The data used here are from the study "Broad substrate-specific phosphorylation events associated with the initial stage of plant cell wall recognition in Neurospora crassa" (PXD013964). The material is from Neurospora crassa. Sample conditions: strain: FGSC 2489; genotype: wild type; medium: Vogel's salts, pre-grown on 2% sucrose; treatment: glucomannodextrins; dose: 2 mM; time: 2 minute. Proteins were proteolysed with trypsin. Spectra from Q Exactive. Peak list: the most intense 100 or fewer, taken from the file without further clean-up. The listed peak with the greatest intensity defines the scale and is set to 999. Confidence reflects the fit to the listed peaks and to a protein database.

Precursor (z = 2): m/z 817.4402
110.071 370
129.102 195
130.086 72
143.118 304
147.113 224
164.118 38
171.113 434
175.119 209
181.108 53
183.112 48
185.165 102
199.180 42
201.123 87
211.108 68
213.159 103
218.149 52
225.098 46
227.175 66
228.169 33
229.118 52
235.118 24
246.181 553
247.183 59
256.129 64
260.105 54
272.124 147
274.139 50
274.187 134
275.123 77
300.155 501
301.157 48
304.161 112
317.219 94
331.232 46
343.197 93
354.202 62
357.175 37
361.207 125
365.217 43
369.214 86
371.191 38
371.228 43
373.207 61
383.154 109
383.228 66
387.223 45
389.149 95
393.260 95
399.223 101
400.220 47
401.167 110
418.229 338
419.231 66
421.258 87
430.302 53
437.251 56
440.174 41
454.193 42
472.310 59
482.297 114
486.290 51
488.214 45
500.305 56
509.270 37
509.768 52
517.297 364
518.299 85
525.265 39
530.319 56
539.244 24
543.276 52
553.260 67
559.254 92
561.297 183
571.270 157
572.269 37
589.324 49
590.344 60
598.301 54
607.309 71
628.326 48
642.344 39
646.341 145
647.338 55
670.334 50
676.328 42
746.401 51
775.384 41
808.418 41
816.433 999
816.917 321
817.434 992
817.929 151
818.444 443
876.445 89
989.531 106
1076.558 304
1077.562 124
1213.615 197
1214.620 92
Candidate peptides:
  VLAHHSITVDASEVR (very high)
Modified residues: none
Molecular formula: C70H116N22O23
Error: +4.6 ppm
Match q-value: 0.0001
Protein match: ADF-H domain-containing protein (NCU08053, Q7SGN0)
Taxon: Neurospora crassa
Residues whose order the peaks leave open: V1-L2, A3-H4, A11-E13
Labelled peaks: [(175.119, "y1"), (274.187, "y2"), (561.297, "y5"), (676.328, "y6"), (775.384, "y7"), (876.445, "y8"), (989.531, "y9"), (1076.558, "y10"), (1213.615, "y11"), (607.309, "y11²⁺"), (213.159, "b2"), (421.258, "b4"), (598.301, "y11-H2O²⁺"), (185.165, "a2"), (393.260, "a4"), (808.418, "p-H2O²⁺"), (817.434, "p²⁺"), (110.071, "imm H"), (817.929, "p²⁺ iso1"), (1077.562, "y10 iso1"), (1214.620, "y11 iso1")]